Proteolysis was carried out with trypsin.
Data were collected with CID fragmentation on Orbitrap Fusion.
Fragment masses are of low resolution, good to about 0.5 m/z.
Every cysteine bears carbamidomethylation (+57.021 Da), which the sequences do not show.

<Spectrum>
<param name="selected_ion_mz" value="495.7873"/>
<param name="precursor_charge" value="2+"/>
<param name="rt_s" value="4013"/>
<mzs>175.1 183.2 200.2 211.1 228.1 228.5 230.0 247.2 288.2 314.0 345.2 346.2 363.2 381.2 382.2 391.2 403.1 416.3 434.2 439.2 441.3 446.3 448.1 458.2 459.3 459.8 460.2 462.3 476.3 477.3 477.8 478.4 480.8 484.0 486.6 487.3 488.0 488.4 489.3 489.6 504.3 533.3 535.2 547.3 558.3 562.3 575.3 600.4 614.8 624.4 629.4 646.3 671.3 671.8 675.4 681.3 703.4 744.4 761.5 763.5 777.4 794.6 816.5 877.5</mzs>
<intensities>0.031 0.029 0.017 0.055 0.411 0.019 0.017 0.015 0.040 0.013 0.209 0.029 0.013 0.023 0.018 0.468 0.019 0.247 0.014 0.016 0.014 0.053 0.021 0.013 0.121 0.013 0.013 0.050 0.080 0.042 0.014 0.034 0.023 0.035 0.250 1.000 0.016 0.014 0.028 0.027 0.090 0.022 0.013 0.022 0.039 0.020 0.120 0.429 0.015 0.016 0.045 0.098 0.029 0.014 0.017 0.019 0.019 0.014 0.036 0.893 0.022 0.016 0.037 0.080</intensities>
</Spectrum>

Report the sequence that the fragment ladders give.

In neutral form, the 2+ precursor at m/z 495.7873 has a mass of 989.560 Da.

The y-ion series, read from the C-terminus, with a start of 19.018 (water plus a proton):
y1 175.1: +156.1 = R
y2 288.2: +113.1 = L/I
y3 345.2: +57.0 = G
y4 416.3: +71.1 = A
y5 487.3: +71.0 = A
y6 600.4: +113.1 = L/I
y7 763.5: +163.1 = Y
y8 877.5: +114.0 = N
Difference between MH+ and the last y ion: 113.1 = L/I

Reading the b ions from the N-terminus, with a proton (1.007) as the start:
b2 228.1: +227.1 = a gap (could be A + R, or K/Q + V, or L/I + N, in either order)
b3 391.2: +163.1 = Y
b4 504.3: +113.1 = L/I
b5 575.3: +71.0 = A
b6 646.3: +71.0 = A
b8 816.5: +170.2 = a gap (could be A + V, or G + L/I, in either order)
Gap between the last b ion and the whole peptide (MH+, less water): 156.1 = R

The assignment is INYIAAGLR, and calculation gives its mass as 989.566 Da. The steps do not tell L from I, so the letters chosen there are not shown by the ladders.

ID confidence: confident
Fragment assignments:
y1: 175.1
b2-NH3: 211.1
b2: 228.1
y2: 288.2
y3: 345.2
b3: 391.2
y4: 416.3
a4: 476.3
p-H2O++: 486.6
y5: 487.3
b4: 504.3
a5: 547.3
b5-NH3: 558.3
b5: 575.3
y6: 600.4
b6-NH3: 629.4
b6: 646.3
y7: 763.5
b8: 816.5
y8: 877.5